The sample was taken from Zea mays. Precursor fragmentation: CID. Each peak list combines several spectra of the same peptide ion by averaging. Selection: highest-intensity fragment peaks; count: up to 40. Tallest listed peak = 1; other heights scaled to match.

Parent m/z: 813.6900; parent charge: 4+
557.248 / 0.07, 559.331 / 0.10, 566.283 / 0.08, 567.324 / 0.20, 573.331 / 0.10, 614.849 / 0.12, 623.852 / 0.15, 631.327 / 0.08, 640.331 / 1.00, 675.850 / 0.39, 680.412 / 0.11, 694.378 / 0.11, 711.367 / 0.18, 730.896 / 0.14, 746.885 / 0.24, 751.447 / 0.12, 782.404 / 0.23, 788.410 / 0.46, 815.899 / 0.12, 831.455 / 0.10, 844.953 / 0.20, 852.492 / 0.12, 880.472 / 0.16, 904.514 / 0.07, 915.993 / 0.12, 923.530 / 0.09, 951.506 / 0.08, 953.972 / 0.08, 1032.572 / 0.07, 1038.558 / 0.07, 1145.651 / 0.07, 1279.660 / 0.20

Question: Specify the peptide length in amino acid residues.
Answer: It has 33 residues.

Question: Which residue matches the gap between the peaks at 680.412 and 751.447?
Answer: A difference of 71.035 is observed; it matches alanine (A), residue mass 71.037.

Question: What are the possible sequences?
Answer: (ac)-ATTLHKPLGAITVDDLAAAAPGSDATALHAALR
Assignment confidence: probable

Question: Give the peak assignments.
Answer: 566.283 -> b5 | 567.324 -> y5 | 573.331 -> b11 2+ | 614.849 -> b12-H2O 2+ | 623.852 -> b12 2+ | 631.327 -> y13-H2O 2+ | 640.331 -> y13 2+ | 675.850 -> y14 2+ | 680.412 -> y6 | 694.378 -> b6 | 711.367 -> y15 2+ | 730.896 -> b14 2+ | 746.885 -> y16 2+ | 751.447 -> y7 | 782.404 -> y17 2+ | 788.410 -> b15 2+ | 844.953 -> b16 2+ | 852.492 -> y8 | 880.472 -> b17 2+ | 904.514 -> b8 | 915.993 -> b18 2+ | 923.530 -> y9 | 951.506 -> b19 2+ | 953.972 -> y20 2+ | 1032.572 -> b10 | 1038.558 -> y10 | 1145.651 -> b11 | 1279.660 -> y13

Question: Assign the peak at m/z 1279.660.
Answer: m/z 1279.660 is assigned as y13, that is, the last 13 residues (PGSDATALHAALR), charge 1+.

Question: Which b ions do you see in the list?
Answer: b5, b6, b8, b10, b11, b12, b14, b15, b16, b17, b18 and b19.

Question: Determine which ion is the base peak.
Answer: That's y13 2+ at m/z 640.331, in other words the last 13 residues (PGSDATALHAALR), charge 2+.